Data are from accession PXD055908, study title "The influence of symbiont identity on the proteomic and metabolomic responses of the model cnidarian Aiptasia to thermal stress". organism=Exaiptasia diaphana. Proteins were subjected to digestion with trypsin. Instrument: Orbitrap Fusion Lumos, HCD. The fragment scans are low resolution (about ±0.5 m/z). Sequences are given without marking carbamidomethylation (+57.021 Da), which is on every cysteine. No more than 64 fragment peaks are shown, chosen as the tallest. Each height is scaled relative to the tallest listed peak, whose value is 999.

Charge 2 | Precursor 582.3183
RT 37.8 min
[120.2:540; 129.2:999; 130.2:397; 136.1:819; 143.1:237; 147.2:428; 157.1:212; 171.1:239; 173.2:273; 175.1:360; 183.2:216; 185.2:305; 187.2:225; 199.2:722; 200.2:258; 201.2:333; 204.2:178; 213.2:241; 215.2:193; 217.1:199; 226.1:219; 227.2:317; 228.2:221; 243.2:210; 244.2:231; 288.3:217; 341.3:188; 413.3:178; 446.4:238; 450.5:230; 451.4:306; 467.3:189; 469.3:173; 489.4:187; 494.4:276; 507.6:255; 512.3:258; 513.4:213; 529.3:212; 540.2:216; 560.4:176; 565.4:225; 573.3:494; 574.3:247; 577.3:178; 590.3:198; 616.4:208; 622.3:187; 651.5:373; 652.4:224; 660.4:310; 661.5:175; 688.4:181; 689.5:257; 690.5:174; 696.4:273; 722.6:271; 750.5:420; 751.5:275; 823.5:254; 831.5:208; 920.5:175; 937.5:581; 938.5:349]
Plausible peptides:
* ILNYSPDLTK: 99%
Calculated mass: 1162.6234 Da | Error: -1.2 ppm | Explained intensity: 31% | Bond coverage: 5 of 9 | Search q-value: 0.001 | Source protein: Peptidase metallopeptidase domain-containing protein (A0A913WP46) | Protein positions: 122-131 | Measured neutral mass: 1162.622 Da | Residues whose order the peaks leave open: S5-P6, D7-T9
Fragment matches: 129.2 = y1-18, 136.1 = Y immonium, 199.2 = a2, 937.5 = y8, 147.2 = y1, 938.5 = y8 M+1, 227.2 = b2, 660.4 = y6, 823.5 = y7, 341.3 = b3, 688.4 = b6, 920.5 = y8-17, 661.5 = y6 M+1, 469.3 = y8(2+)